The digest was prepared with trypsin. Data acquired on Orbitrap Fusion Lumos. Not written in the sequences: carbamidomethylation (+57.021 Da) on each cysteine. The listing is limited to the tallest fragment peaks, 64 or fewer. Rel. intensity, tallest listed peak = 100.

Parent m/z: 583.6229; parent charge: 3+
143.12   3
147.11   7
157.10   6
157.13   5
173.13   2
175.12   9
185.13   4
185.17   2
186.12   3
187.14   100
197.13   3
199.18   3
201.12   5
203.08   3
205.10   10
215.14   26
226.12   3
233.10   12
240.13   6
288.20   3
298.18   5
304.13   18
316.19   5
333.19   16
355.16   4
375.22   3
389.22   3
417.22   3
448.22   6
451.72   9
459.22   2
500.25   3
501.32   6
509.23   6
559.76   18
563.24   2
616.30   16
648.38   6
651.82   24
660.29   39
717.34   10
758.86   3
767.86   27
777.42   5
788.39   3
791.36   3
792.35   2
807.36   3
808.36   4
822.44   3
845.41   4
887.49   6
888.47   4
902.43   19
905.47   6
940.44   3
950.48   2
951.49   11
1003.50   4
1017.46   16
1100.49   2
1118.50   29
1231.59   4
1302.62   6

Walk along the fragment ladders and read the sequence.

The precursor at m/z 583.6229, charge 3+, has a neutral mass of 1747.847 Da.

Series: y; read from: C-terminus; start: water plus a proton (19.018):
y1 175.12: +156.10 = R
y3 333.19: +158.07 = a gap (could be A + S, or G + T, in either order)
y4 448.22: +115.03 = maybe D
y5 563.24: +115.02 = D
y6 660.29: +97.05 = P
y7 788.39: +128.10 = K
y8 845.41: +57.02 = G
y9 902.43: +57.02 = G
y10 1017.46: +115.03 = D
y11 1118.50: +101.04 = T
y12 1231.59: +113.09 = L/I
y13 1302.62: +71.03 = A
From: last y ion; to: whole peptide (MH+); difference: 446.23 = a stretch that the mass alone does not identify

b ladder (N-terminus first), start = proton (1.007):
b2 215.14: +214.13 = a gap (could be L/I + T, in either order)
b3 316.19: +101.05 = T

b 316.19 plus y 1302.62 differs from the neutral mass plus two protons by 131.05 = M

Combined: [gap 214.13]TMALTDGGKPD[gap 115.03][gap 158.07]R. These steps give only the mass of each gap. I and L are not distinguished.

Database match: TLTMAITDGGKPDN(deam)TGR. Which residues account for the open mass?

The gap of 214.13 is TL, calculated 214.132.
The gap of 115.03 is N(deam), calculated 115.027.
The gap of 158.07 is TG, calculated 158.069.
Total: 1747.841 Da calculated, 1747.847 Da from the precursor.

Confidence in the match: high
Peak assignments:
- a2, 187.14
- y6, 660.29
- y11, 1118.50
- y15++, 767.86
- b2, 215.14
- y13++, 651.82
- y9, 902.43
- y11++, 559.76
- internal-TMA, 304.13
- y12++, 616.30
- y10, 1017.46
- y3, 333.19
- internal-TM, 233.10
- y14++, 717.34
- internal-TM-CO, 205.10
- y9++, 451.72
- y1, 175.12
- y4, 448.22
- y10++, 509.23
- y13, 1302.62
- b3, 316.19
- internal-AI-CO, 157.13
- b3-H2O, 298.18
- y12, 1231.59
- y8, 845.41
- internal-AI, 185.13
- y7, 788.39
- b5-H2O, 500.25
- y15-H2O++, 758.86
- internal-LTMA, 417.22
- internal-MA, 203.08
- b2-H2O, 197.13
- internal-GK, 186.12
- y5, 563.24
- y11-H2O, 1100.49